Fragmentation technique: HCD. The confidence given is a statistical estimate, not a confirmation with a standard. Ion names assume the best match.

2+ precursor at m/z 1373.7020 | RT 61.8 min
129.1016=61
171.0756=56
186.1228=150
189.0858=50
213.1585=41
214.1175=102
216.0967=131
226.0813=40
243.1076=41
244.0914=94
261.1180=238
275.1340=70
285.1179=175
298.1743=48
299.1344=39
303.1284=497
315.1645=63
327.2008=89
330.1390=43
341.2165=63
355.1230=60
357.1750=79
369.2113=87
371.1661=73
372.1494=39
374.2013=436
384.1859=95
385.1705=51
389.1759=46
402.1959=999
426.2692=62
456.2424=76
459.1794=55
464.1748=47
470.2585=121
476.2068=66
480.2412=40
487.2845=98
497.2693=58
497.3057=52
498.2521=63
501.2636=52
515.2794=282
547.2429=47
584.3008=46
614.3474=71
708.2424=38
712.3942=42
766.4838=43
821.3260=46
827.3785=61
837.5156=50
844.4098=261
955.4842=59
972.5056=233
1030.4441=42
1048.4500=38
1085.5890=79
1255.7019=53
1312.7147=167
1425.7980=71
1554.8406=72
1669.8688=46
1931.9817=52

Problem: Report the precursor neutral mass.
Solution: Multiplying (m/z − 1.00728) by 2 gives a neutral mass of 2745.389 Da.

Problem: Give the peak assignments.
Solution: {"402.20": "b4", "303.13": "b3", "374.20": "a4", "515.28": "b5", "844.41": "y8", "261.12": "y2", "972.51": "y9", "285.12": "b3-H2O", "1312.71": "y13", "186.12": "internal NV-CO", "216.10": "internal TN", "214.12": "internal NV", "487.28": "a5", "384.19": "b4-H2O", "244.09": "y2-NH3", "327.20": "internal NVI", "369.21": "internal PTVA", "1085.59": "y10", "357.18": "internal ELGG", "456.24": "internal PTVAS", "371.17": "y3-H2O", "1554.84": "y15", "1425.80": "y14", "614.35": "b6", "275.13": "a3", "476.21": "y4", "498.25": "b5-NH3", "315.16": "internal TNV", "341.22": "internal LGGL", "426.27": "internal NVIV", "827.38": "y8-NH3", "955.48": "y9-NH3", "497.27": "b5-H2O", "171.08": "b2-H2O", "459.18": "y4-NH3", "1255.70": "y12", "385.17": "b4-NH3", "189.09": "b2", "298.17": "internal PTV", "547.24": "y5", "584.30": "internal PTVASQ", "389.18": "y3", "1669.87": "y16", "330.14": "internal SQN", "243.11": "y2-H2O", "213.16": "internal VI", "372.15": "y3-NH3"}

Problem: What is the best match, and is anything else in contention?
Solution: STNVIVDSGGFDELGGLLKPTVASQNQ (99%)

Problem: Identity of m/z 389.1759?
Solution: At m/z 389.1759: y3, corresponding to the last 3 residues (QNQ), charge 1+.

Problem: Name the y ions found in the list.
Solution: y2, y3, y4, y5, y8, y9, y10, y12, y13, y14, y15 and y16.